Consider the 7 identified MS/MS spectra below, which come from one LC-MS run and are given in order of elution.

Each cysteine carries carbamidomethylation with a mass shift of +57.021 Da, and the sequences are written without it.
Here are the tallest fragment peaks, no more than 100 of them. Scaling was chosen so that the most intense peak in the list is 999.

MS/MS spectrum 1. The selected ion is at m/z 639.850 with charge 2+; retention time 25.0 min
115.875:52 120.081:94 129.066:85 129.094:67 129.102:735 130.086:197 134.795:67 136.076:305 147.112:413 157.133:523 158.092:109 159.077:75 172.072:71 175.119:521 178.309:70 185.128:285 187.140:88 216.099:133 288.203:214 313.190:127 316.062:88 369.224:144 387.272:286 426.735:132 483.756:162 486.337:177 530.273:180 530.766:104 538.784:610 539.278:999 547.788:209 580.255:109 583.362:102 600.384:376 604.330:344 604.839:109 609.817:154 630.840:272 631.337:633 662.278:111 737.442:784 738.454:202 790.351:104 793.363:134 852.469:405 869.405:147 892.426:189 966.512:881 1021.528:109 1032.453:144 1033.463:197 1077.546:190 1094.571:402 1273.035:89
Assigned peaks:
y1	175.12
y2	288.20
y3	387.27
y4	486.34
y7	852.47
y7++	426.74
y8	966.51
y8++	483.76
y9	1094.57
y9++	547.79
y10++	604.33
b2	185.13
b3	313.19
b7	793.36
b8	892.43
y1-NH3	158.09
y5-H2O	583.36
y9-NH3	1077.55
y9-H2O++	538.78
y9-NH3++	539.28
a2	157.13
p-H2O++	630.84
p-NH3++	631.34
Top candidate: ALQNNHDVVLR, 99%
Modified residues: none
Share of listed intensity explained: 59%
Residues the ladder does not order: N5-D7

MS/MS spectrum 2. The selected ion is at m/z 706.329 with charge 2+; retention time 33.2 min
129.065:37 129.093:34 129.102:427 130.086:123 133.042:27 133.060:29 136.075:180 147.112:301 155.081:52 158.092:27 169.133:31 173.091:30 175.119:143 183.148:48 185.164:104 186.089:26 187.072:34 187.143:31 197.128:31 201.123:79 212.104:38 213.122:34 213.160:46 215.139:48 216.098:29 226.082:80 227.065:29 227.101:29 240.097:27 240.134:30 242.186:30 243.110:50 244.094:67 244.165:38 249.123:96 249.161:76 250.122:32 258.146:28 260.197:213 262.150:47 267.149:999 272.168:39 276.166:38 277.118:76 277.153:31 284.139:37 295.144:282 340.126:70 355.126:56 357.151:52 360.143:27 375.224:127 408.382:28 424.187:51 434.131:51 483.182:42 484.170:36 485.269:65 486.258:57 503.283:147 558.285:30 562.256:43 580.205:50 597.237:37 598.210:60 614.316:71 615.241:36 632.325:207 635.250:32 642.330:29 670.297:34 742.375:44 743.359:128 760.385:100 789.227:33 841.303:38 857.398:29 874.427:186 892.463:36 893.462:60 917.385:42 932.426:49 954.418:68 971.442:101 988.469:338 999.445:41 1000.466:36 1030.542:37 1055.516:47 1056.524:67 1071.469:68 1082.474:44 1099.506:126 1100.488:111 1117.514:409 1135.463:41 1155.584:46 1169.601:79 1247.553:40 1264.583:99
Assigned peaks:
y1	147.11
y2	260.20
y3	375.22
y4	503.28
y5	632.33
y6	760.39
y7	874.43
y8	988.47
y9	1117.51
y10	1264.58
b2	295.14
b3	424.19
y1-H2O	129.10
y1-NH3	130.09
y2-H2O	242.19
y4-H2O	485.27
y4-NH3	486.26
y5-H2O	614.32
y6-H2O	742.38
y6-NH3	743.36
y7-NH3	857.40
y8-NH3	971.44
y9-H2O	1099.51
y9-NH3	1100.49
b5-NH3	635.25
a2	267.15
EN-CO internal	216.10
EN-H2O internal	226.08
NQ internal	243.11
EN internal	244.09
FE-CO internal	249.12
FE internal	277.12
NNQ internal	357.15
Top candidate: FFENNQEQDLK, 99%
Modified residues: none
Share of listed intensity explained: 63%
Residues the ladder does not order: none

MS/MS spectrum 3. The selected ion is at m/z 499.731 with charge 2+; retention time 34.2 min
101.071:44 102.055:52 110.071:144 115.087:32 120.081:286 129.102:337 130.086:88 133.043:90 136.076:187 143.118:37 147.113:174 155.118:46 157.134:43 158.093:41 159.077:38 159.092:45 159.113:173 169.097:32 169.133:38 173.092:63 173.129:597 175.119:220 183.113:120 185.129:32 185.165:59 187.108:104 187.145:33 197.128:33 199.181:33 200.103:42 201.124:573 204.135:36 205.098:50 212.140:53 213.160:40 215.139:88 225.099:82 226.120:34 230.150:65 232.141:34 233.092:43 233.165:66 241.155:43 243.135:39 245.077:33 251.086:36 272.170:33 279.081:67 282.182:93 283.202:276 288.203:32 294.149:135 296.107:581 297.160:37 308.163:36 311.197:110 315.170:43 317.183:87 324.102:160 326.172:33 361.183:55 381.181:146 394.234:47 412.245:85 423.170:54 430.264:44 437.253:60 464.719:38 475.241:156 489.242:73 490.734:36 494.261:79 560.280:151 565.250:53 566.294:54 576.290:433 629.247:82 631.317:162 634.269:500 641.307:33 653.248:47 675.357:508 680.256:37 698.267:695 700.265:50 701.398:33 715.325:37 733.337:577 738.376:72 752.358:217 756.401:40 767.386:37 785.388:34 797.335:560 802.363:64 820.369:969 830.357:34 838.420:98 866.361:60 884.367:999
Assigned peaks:
y1	175.12
y2	232.14
y4	475.24
y5	576.29
y6	675.36
y7	838.42
b2	324.10
b3	423.17
y1-NH3	158.09
a1	133.04
a2	296.11
immonium Y	136.08
immonium W	159.09
Top candidate: CYVTGWGR, 99%
Modified residues: only the fixed ones
Share of listed intensity explained: 19%
Residues the ladder does not order: G5-W6

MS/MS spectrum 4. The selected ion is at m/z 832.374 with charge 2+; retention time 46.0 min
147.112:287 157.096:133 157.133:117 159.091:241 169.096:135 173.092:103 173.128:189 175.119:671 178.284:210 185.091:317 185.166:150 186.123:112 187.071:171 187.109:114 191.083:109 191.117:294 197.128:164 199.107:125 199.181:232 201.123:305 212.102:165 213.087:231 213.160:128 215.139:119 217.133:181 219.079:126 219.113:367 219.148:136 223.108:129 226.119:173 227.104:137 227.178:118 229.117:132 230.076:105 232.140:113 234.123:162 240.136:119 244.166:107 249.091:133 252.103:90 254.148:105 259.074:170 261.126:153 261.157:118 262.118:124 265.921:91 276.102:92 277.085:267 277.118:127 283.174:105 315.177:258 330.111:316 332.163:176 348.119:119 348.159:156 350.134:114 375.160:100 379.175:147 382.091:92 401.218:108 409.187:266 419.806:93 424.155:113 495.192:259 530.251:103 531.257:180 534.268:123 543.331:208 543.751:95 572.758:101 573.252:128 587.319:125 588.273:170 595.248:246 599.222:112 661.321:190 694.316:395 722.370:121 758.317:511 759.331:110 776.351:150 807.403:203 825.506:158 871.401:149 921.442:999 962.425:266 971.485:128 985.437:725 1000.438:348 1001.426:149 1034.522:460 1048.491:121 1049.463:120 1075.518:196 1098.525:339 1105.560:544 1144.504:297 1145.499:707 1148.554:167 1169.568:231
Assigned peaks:
y1	175.12
y2	232.14
y3	379.18
y5	595.25
y6	758.32
y7	871.40
y8	985.44
y9	1098.53
y10	1169.57
b2	219.11
b3	348.16
b4	495.19
y3-CH4SO	315.18
y6-CH4SO	694.32
y7-CH4SO	807.40
y8-CH4SO	921.44
y9-CH4SO	1034.52
y10-CH4SO	1105.56
a2	191.12
M[+15.9949]AI internal	332.16
FEM[+15.9949] internal	424.16
Top candidate: AFEM[+15.9949]AINIYTDM[+15.9949]GR, 99%
Modified residues: oxidation on M4 and oxidation on M12
Share of listed intensity explained: 36%
Residues the ladder does not order: A1-F2, T10-D11

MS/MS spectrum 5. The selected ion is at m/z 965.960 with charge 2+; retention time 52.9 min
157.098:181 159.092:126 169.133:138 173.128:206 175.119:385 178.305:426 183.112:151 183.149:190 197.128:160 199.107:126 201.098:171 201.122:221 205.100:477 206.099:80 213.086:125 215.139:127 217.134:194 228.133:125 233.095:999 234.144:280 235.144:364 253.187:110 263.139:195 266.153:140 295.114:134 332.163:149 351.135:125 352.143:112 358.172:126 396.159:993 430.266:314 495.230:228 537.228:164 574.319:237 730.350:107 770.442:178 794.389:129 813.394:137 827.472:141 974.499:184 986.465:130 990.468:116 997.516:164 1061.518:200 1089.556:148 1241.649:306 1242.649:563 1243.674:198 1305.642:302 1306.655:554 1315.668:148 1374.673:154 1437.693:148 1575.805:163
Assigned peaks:
y2	234.14
y4	430.27
y6	574.32
y8	770.44
y9	827.47
y10	974.50
y11	1061.52
y13	1305.64
b2	233.10
b3	396.16
b4	495.23
y13-CH4SO	1241.65
a2	205.10
PFS internal	332.16
Top candidate: TMYVMPFSM[+15.9949]GPVGSPVSK, 99%
Modified residues: oxidation on M9
Share of listed intensity explained: 40%
Residues the ladder does not order: T1-M2, P6-F7, P11-V12, G13-S14, P15-V16, S17-K18

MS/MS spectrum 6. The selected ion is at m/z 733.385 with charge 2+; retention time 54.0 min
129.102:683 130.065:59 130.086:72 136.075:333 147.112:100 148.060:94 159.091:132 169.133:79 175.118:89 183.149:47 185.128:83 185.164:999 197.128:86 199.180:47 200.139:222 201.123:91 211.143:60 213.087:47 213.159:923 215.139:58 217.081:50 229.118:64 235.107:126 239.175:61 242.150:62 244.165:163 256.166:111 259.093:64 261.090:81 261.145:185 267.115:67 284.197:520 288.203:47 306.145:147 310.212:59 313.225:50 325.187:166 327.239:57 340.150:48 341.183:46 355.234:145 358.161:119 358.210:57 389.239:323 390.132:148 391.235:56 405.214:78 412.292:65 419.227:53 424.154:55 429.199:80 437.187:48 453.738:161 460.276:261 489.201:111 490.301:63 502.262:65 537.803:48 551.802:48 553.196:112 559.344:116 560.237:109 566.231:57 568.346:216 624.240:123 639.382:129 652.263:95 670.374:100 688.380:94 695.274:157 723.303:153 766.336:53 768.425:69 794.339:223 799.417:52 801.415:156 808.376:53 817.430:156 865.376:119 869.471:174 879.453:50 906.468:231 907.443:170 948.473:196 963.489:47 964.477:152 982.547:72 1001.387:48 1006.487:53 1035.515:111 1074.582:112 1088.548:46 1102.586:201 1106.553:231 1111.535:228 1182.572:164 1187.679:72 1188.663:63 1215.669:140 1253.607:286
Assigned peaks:
y1	148.06
y2	261.15
y3	389.24
y4	460.28
y5	559.34
y6	688.38
y7	817.43
y8	948.47
y9	1111.54
y10	1182.57
y11	1253.61
b2	213.16
b3	284.20
b4	355.23
b9	1006.49
y6-H2O	670.37
y7-H2O	799.42
a2	185.16
a4	327.24
LAA internal	256.17
AAY internal	306.15
AKI internal	313.23
EEV-H2O internal	340.15
EEV internal	358.16
MEE internal	390.13
VAKI internal	412.29
LAAY internal	419.23
YME internal	424.15
EEVA internal	429.20
AAYM internal	437.19
MEEV internal	489.20
YMEE internal	553.20
immonium Y	136.08
Top candidate: VLAAYMEEVAKIE, 99%
Modified residues: none
Share of listed intensity explained: 47%
Residues the ladder does not order: V1-L2

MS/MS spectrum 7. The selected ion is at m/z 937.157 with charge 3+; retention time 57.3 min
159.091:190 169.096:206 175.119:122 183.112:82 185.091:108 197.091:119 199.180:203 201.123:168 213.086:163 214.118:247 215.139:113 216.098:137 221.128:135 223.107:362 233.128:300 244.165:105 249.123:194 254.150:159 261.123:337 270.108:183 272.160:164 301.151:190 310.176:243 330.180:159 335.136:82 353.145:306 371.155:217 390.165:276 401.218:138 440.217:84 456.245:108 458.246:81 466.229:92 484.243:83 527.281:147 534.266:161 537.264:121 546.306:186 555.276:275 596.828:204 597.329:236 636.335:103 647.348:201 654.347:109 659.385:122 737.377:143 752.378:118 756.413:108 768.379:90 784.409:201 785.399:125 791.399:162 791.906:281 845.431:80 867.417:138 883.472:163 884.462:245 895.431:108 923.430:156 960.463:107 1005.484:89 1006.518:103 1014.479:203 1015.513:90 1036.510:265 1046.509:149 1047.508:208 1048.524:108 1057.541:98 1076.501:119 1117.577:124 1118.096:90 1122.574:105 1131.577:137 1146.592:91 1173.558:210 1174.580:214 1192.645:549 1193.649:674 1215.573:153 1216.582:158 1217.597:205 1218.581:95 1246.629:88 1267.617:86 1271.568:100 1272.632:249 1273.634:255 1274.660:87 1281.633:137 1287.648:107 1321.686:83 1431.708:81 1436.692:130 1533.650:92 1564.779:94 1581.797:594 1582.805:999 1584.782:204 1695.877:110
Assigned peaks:
y2	310.18
y4	546.31
y5	659.39
y10	1192.65
y10++	596.83
y11	1321.69
y13	1581.80
y13++	791.40
b2	214.12
b8	768.38
y13-NH3	1564.78
b2-NH3	197.09
y10++ isotope	597.33
y13++ isotope	791.91
y10 isotope	1193.65
y13 isotope	1582.81
Top candidate: VNPDGTLAVTFIPYEPGEHLIHVYK, 90%
Modified residues: none
Share of listed intensity explained: 28%
Residues the ladder does not order: V1-N2, P3-A8, V9-I12, P13-Y14, P16-L20, H22-V23, Y24-K25

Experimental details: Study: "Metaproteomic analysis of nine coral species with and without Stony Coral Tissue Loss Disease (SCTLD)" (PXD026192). Sample conditions: organism: Meandrina meandrites; material: coral nubbin (tissue with skeleton). Enzyme: trypsin. Which instrument? Orbitrap Fusion Lumos.